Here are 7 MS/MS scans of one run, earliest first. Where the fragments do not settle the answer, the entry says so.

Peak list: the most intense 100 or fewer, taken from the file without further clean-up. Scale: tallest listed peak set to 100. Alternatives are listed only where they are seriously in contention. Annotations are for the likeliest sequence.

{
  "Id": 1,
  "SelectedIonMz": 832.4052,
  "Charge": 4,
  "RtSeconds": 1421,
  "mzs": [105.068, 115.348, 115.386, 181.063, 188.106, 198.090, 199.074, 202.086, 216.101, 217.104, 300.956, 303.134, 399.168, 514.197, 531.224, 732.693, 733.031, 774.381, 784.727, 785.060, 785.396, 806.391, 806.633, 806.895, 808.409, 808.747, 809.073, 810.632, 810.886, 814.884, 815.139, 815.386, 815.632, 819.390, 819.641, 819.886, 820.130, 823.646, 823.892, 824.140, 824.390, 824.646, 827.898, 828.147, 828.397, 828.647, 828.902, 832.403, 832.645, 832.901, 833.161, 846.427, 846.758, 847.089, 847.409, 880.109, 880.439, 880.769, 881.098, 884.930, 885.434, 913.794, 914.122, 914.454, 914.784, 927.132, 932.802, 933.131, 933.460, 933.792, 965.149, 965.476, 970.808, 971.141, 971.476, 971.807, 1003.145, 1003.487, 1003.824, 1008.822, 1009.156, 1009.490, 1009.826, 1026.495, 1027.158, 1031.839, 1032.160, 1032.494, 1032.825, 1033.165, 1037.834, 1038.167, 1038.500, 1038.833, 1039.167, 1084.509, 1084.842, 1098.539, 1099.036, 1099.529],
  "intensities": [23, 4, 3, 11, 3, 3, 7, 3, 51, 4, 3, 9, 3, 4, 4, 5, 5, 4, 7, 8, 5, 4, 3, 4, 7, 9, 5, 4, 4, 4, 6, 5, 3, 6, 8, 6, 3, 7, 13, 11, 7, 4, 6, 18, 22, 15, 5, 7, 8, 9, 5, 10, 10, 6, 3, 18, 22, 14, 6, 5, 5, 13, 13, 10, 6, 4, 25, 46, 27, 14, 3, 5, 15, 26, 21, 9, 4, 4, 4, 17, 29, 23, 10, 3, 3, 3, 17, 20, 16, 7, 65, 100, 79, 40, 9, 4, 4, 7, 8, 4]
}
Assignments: 884.930 (y18++), 1098.539 (y22++), 732.693 (y22+++), 784.727 (y23+++ +R), 808.409 (y24+++ +A), 846.427 (y25+++ +N), 880.109 (y26+++ +T), 913.794 (y27+++ +T), 932.802 (y28+++ +G), 970.808 (y29+++ +N), 1008.822 (y30+++ +N), 1037.834 (y31+++ +S), 216.101 (b2 +SQ), 303.134 (b3 +S), 531.224 (b5 +NN), 815.386 (b24+++), 847.409 (y17-H2O++), 198.090 (b2-H2O), 199.074 (b2-NH3), 399.168 (b4-H2O), 514.197 (b5-NH3), 188.106 (a2), 827.898 (prec-H2O++++), 828.147 (prec-NH3++++), 832.403 (prec++++), 202.086 (internal SN), 217.104 (b2 M+1), 733.031 (y22+++ M+1), 785.060 (y23+++ M+1), 785.396 (y23+++ M+2), 808.747 (y24+++ M+1), 828.397 (prec-NH3++++ M+1), 828.647 (prec-NH3++++ M+2), 828.902 (prec-NH3++++ M+3), 846.758 (y25+++ M+1), 847.089 (y25+++ M+2), 880.439 (y26+++ M+1), 880.769 (y26+++ M+2), 881.098 (y26+++ M+3), 885.434 (y18++ M+1), 914.122 (y27+++ M+1), 914.454 (y27+++ M+2), 914.784 (y27+++ M+3), 933.131 (y28+++ M+1), 933.460 (y28+++ M+2), 933.792 (y28+++ M+3), 971.141 (y29+++ M+1), 971.476 (y29+++ M+2), 971.807 (y29+++ M+3), 1009.156 (y30+++ M+1), 1009.490 (y30+++ M+2), 1009.826 (y30+++ M+3), 1038.167 (y31+++ M+1), 1038.500 (y31+++ M+2), 1038.833 (y31+++ M+3), 1099.036 (y22++ M+1), 1099.529 (y22++ M+2)
Top hit: SQSNNGTTNARPQTTGTGTTRPQSNGPAASN[-17.0265]NR
Confidence: unlikely, 10%
Alternative assignments: SQSNNGTTNARPQTTGTGTTRPQSNGPAASNN[-17.0265]R, unlikely, 10%; SQSNNGTTNARPQTTGTGTTRPQSN[-17.0265]GPAASNNR, unlikely, 10%
The fragments leave the site open.

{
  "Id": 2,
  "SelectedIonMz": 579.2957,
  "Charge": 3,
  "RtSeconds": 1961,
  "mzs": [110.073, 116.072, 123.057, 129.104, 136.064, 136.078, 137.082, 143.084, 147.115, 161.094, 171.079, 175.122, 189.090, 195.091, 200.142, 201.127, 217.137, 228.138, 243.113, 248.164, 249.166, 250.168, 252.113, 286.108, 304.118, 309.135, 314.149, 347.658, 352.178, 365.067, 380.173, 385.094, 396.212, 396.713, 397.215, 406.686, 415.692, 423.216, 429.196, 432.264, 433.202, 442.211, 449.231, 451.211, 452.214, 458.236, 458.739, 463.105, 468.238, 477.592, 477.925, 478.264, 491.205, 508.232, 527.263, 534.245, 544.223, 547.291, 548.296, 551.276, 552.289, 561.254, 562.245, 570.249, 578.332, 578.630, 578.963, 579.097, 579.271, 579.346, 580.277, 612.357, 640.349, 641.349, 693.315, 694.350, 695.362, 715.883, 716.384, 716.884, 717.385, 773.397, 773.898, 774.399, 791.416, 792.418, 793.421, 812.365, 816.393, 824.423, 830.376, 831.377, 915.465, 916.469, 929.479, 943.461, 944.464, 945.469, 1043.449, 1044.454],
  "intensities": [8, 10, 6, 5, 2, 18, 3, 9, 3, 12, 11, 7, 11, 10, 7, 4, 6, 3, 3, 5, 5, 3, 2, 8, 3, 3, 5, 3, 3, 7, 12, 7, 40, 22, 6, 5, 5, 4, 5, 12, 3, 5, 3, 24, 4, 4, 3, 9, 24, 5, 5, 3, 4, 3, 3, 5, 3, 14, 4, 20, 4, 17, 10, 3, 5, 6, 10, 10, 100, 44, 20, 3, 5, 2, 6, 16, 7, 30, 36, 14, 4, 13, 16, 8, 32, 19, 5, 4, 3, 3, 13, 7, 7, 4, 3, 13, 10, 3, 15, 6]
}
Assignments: 175.122 (y1 +R), 432.264 (y3 +KE), 547.291 (y4 +D), 791.416 (y6 +PF), 396.212 (y6++), 715.883 (y12++), 477.592 (y12+++), 773.397 (y13++ +D), 189.090 (b2 +ST), 304.118 (b3 +D), 830.376 (b8), 415.692 (b8++), 943.461 (b9 +I), 171.079 (b2-H2O), 286.108 (b3-H2O), 812.365 (b8-H2O), 406.686 (b8-H2O++), 161.094 (a2), 915.465 (a9), 578.630 (prec+++), 527.263 (internal PERGS), 640.349 (internal PERGSI), 396.713 (y6++ M+1), 397.215 (y6++ M+2), 477.925 (y12+++ M+1), 478.264 (y12+++ M+2), 548.296 (y4 M+1), 578.963 (prec+++ M+1), 641.349 (internal PERGSI M+1), 716.384 (y12++ M+1), 716.884 (y12++ M+2), 717.385 (y12++ M+3), 773.898 (y13++ M+1), 774.399 (y13++ M+2), 792.418 (y6 M+1), 793.421 (y6 M+2), 831.377 (b8 M+1), 916.469 (a9 M+1), 944.464 (b9 M+1), 945.469 (b9 M+2)
Top hit: STDPERGSIPFDKER at M+2
Confidence: confident, 99%
Alternative assignments: none in contention

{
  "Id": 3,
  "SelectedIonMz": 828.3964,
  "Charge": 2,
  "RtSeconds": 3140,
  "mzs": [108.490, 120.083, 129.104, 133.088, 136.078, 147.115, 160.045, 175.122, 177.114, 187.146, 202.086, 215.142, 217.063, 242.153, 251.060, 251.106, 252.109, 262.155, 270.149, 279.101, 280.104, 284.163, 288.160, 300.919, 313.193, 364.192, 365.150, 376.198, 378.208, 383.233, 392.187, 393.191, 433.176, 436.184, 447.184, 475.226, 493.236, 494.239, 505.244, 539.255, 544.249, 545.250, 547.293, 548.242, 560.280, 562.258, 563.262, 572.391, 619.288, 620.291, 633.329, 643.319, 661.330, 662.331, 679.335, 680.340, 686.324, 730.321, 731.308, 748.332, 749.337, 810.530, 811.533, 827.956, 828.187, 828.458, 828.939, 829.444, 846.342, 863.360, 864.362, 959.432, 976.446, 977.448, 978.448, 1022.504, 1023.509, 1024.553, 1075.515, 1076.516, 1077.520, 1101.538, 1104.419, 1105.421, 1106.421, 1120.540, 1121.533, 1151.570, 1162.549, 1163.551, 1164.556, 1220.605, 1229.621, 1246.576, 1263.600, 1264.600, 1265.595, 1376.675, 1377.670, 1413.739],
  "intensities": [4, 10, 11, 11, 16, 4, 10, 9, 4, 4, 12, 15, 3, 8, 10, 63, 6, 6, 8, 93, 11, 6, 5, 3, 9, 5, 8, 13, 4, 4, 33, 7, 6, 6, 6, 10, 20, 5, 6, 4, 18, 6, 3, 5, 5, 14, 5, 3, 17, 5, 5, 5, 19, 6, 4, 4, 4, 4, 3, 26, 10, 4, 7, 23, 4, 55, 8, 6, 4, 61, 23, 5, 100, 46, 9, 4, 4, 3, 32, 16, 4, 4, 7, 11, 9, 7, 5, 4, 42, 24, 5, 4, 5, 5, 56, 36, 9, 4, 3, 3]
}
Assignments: 175.122 (y1 +R), 262.155 (y2 +S), 376.198 (y3 +N), 505.244 (y4 +E), 619.288 (y5 +N), 748.332 (y6 +E), 863.360 (y7 +D), 976.446 (y8 +L), 1075.515 (y9 +V), 1162.549 (y10 +S), 1263.600 (y11 +T), 1376.675 (y12 +I), 279.101 (b2 +DY), 392.187 (b3 +I), 493.236 (b4 +T), 679.335 (b6 +SV), 730.321 (y6-H2O), 731.308 (y6-NH3), 1246.576 (y11-NH3), 475.226 (b4-H2O), 562.258 (b5-H2O), 661.330 (b6-H2O), 251.106 (a2), 364.192 (a3), 187.146 (internal IT-CO), 202.086 (internal NS), 215.142 (internal IT), 270.149 (internal TSV-H2O), 288.160 (internal TSV), 378.208 (internal YIT), 136.078 (Imm-Y), 252.109 (a2 M+1), 280.104 (b2 M+1), 393.191 (b3 M+1), 494.239 (b4 M+1), 563.262 (b5-H2O M+1), 620.291 (y5 M+1), 662.331 (b6-H2O M+1), 680.340 (b6 M+1), 749.337 (y6 M+1), 864.362 (y7 M+1), 977.448 (y8 M+1), 978.448 (y8 M+2), 1076.516 (y9 M+1), 1077.520 (y9 M+2), 1163.551 (y10 M+1), 1164.556 (y10 M+2), 1264.600 (y11 M+1), 1265.595 (y11 M+2), 1377.670 (y12 M+1)
Top hit: DYITSVLDENENSR at M+1
Confidence: confident, 99%
Alternative assignments: none in contention

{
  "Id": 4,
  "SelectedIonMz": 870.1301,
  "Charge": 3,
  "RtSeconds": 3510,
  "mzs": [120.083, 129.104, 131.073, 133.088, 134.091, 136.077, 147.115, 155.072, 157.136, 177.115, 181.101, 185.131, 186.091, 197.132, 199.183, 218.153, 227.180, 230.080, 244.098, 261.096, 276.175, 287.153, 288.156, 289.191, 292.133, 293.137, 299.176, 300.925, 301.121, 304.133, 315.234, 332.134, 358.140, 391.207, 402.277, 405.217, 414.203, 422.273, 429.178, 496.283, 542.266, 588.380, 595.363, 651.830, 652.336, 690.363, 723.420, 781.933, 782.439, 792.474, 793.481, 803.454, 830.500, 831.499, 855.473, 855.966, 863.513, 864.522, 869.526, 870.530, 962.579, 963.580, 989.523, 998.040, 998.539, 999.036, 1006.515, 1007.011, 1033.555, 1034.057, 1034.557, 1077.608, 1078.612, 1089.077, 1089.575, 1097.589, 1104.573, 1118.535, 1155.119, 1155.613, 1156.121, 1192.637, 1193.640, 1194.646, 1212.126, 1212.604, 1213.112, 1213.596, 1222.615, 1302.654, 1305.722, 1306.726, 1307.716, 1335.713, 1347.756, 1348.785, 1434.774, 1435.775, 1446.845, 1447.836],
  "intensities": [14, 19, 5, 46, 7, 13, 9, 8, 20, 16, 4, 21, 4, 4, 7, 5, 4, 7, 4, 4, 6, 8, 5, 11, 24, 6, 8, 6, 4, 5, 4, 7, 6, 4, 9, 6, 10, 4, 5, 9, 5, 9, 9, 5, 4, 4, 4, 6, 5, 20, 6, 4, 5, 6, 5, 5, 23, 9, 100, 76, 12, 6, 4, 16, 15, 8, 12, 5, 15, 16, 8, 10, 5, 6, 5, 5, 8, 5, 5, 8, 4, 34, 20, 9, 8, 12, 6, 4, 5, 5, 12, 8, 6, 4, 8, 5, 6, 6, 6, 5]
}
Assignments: 147.115 (y1 +K), 218.153 (y2 +A), 289.191 (y3 +A), 402.277 (y4 +I), 588.380 (y6 +SV), 792.474 (y8 +GF), 863.513 (y9 +A), 962.579 (y10 +V), 1077.608 (y11 +D), 1192.637 (y12 +N[+0.9840]), 1305.722 (y13 +I), 1434.774 (y14 +E), 781.933 (y15++ +K), 855.473 (y16++ +F), 998.040 (y19++ +GDI), 1033.555 (y20++ +A), 1097.589 (y21++ +Q), 1212.126 (y23++ +ND), 185.131 (b2 +LA), 299.176 (b3 +N), 414.203 (b4 +D), 542.266 (b5 +Q), 1302.654 (b12), 651.830 (b12++), 129.104 (y1-H2O), 989.523 (y19-NH3++), 1089.077 (y21-NH3++), 1222.615 (b24-NH3++), 157.136 (a2), 186.091 (internal AN), 230.080 (internal ND), 244.098 (internal DQ), 276.175 (internal FK), 292.133 (internal GFS), 301.121 (internal AND), 358.140 (internal NDQ), 405.217 (internal FKE), 429.178 (internal ANDQ), 120.083 (Imm-F), 293.137 (internal GFS M+1), 652.336 (b12++ M+1), 782.439 (y15++ M+1), 793.481 (y8 M+1), 864.522 (y9 M+1), 963.580 (y10 M+1), 998.539 (y19++ M+1), 999.036 (y19++ M+2), 1034.057 (y20++ M+1), 1034.557 (y20++ M+2), 1078.612 (y11 M+1), 1089.575 (y21-NH3++ M+1), 1193.640 (y12 M+1), 1194.646 (y12 M+2), 1306.726 (y13 M+1), 1435.775 (y14 M+1)
Top hit: LANDQAGDIFKEIN[+0.9840]DVAGFSVIAAK at M+1
Confidence: probable, 90%
Alternative assignments: none in contention

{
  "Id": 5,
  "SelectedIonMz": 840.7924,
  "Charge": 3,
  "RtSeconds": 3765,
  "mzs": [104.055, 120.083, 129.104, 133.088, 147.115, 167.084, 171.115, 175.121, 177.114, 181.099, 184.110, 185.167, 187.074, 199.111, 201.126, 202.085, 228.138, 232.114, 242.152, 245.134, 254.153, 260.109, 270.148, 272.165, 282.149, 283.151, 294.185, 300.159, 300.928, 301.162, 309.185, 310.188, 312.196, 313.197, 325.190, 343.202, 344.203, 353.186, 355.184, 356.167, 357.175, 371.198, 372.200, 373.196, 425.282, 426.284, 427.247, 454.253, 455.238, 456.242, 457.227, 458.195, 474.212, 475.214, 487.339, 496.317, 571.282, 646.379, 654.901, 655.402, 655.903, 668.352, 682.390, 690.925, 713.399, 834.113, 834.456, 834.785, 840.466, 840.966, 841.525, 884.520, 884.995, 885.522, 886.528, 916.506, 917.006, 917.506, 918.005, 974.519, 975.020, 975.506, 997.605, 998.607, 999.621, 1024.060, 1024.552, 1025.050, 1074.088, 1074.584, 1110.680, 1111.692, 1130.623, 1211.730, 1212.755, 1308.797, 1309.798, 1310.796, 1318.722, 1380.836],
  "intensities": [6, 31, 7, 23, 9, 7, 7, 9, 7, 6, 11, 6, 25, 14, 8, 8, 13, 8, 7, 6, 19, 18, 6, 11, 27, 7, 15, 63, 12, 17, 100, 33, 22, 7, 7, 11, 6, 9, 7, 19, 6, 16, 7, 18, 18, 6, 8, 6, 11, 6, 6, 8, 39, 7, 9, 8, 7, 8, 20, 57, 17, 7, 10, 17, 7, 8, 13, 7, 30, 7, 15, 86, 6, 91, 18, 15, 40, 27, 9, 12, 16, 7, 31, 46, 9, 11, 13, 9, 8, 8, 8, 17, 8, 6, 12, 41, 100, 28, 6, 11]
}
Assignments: 175.121 (y1 +R), 487.339 (y4 +ALK), 1318.722 (y13), 916.506 (y18++), 260.109 (b2 +QM), 373.196 (b3 +L), 355.184 (b3-H2O), 356.167 (b3-NH3), 454.253 (b4-H2O), 455.238 (b4-NH3), 668.352 (b6-H2O), 232.114 (a2), 834.113 (prec-NH3+++), 104.055 (Imm-M), 357.175 (b3-NH3 M+1), 456.242 (b4-NH3 M+1), 917.006 (y18++ M+1), 917.506 (y18++ M+2), 918.005 (y18++ M+3)
Top hit: QMLVVDPMLATGGSAIM[+15.9949]AIDALKR at M+3
Confidence: probable, 90%
Alternative assignments: none in contention

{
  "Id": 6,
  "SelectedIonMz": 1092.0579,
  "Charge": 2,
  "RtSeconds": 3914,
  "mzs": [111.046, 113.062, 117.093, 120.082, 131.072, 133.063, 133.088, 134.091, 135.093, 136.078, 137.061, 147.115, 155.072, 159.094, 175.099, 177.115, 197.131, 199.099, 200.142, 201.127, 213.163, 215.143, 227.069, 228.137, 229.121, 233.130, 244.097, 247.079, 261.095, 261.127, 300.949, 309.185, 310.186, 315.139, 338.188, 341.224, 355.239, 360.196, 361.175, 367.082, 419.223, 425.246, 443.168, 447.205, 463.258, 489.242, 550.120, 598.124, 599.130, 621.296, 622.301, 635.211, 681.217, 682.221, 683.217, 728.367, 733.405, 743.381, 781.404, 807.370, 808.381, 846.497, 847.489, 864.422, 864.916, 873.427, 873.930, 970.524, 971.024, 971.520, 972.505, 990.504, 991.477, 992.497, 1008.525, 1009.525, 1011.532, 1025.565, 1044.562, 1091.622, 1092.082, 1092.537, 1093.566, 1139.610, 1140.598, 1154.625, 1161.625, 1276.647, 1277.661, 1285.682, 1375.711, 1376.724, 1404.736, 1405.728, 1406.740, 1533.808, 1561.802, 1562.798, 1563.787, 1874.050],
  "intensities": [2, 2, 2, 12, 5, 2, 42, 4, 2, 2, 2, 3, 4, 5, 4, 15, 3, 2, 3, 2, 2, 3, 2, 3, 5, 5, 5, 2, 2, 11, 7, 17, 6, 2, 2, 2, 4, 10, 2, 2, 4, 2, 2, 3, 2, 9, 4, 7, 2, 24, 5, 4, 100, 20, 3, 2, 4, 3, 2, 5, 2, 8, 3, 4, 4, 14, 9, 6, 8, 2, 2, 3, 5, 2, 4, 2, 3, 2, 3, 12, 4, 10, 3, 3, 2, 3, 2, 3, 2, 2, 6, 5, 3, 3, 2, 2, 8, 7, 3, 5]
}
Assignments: 133.063 (y1 +N), 361.175 (y3 +VE), 621.296 (y5 +PY), 807.370 (y6 +W), 338.188 (b3 +HSL), 733.405 (b7), 846.497 (b8 +I), 1161.625 (b10 +WE), 1276.647 (b11 +D), 1375.711 (b12 +V), 1561.802 (b13 +W), 781.404 (b13++), 244.097 (y2-H2O), 1533.808 (a13), 136.078 (Imm-Y), 159.094 (Imm-W), 622.301 (y5 M+1), 1277.661 (b11 M+1), 1376.724 (b12 M+1), 1562.798 (b13 M+1)
Top hit: HSLPNALIWEDVWPYVEN at M+1
Confidence: confident, 99%
Alternative assignments: none in contention

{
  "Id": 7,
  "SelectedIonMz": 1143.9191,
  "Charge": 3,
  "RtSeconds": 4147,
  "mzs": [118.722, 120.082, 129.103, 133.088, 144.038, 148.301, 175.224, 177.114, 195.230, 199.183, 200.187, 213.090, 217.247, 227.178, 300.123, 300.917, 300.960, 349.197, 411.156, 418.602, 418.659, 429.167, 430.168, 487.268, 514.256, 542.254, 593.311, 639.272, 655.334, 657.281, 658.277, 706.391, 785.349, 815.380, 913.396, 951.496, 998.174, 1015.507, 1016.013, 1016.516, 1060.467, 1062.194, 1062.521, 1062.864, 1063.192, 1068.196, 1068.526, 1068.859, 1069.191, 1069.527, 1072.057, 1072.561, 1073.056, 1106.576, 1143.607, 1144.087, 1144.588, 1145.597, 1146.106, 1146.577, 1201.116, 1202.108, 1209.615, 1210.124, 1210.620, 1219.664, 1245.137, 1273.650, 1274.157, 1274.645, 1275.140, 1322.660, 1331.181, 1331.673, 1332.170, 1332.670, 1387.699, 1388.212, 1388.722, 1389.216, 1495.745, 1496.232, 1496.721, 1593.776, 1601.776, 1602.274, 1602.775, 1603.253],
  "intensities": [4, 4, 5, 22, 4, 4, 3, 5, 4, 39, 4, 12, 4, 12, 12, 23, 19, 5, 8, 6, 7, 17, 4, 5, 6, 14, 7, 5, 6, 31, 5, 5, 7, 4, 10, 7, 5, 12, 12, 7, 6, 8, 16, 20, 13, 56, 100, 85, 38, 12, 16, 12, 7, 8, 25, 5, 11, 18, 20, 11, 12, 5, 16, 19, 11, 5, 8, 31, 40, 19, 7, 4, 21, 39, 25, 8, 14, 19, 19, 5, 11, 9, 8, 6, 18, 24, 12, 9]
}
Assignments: 349.197 (y3 +MAK), 487.268 (y8++), 951.496 (y17++), 1015.507 (y18++ +Q), 1072.057 (y19++ +I), 1145.597 (y20++ +F), 1209.615 (y21++ +Q), 1245.137 (y22++ +A), 1273.650 (y23++ +G), 1331.181 (y24++ +D), 1387.699 (y25++ +L), 1495.745 (y27++ +SE), 1601.776 (y29++ +PD), 1068.196 (y29+++), 227.178 (b2 +LI), 655.334 (b6), 129.103 (y1-H2O), 1201.116 (y21-NH3++), 1322.660 (y24-NH3++), 199.183 (a2), 300.123 (internal PDS), 429.167 (internal PDSE), 542.254 (internal PDSEL), 657.281 (internal PDSELD), 120.082 (Imm-F), 200.187 (a2 M+1), 430.168 (internal PDSE M+1), 1016.013 (y18++ M+1), 1016.516 (y18++ M+2), 1068.526 (y29+++ M+1), 1068.859 (y29+++ M+2), 1069.191 (y29+++ M+3), 1072.561 (y19++ M+1), 1073.056 (y19++ M+2), 1146.106 (y20++ M+1), 1210.124 (y21++ M+1), 1210.620 (y21++ M+2), 1274.157 (y23++ M+1), 1331.673 (y24++ M+1), 1332.170 (y24++ M+2), 1332.670 (y24++ M+3), 1388.212 (y25++ M+1), 1388.722 (y25++ M+2), 1389.216 (y25++ M+3), 1602.274 (y29++ M+1), 1602.775 (y29++ M+2)
Top hit: LIPDSELDGAQFIQAADALMLNEPLREEMAK at M+1
Confidence: probable, 90%
Alternative assignments: none in contention

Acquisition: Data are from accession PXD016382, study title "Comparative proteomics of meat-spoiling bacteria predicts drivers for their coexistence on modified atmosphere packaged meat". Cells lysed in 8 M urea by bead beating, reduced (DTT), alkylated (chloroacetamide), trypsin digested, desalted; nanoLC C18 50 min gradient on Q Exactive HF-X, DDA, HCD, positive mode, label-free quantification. Cleavage enzyme: trypsin. Data were collected with HCD fragmentation on Q Exactive HF-X.